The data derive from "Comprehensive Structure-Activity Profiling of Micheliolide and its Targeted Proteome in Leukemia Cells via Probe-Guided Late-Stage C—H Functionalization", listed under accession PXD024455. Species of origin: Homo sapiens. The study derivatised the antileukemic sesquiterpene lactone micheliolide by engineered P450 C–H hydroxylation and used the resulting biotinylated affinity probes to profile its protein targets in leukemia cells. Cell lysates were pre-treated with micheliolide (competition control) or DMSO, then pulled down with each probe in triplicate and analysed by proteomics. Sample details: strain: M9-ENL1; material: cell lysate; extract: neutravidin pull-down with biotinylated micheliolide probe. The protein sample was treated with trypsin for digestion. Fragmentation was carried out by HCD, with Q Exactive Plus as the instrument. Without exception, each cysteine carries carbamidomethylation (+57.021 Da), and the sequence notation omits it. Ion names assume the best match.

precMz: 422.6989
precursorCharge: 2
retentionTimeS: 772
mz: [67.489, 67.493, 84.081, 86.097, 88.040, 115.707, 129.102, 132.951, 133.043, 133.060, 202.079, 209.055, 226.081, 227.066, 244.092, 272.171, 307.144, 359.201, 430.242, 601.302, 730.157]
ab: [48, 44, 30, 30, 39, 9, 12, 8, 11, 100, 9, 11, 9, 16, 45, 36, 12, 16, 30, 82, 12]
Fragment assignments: y2 (272.171); y3 (359.201); y4 (430.242); y6 (601.302); b2 (244.092); b2-H2O (226.081); b2-NH3 (227.066); a1 (88.040)
Potential peptides:
  DQGNASPR 0.99
Modified residues: none | Elemental formula: C32H53N13O14 | Calculated mass: 843.3835 Da | Mass error: -0.3 ppm | Bond coverage: 4 of 7 | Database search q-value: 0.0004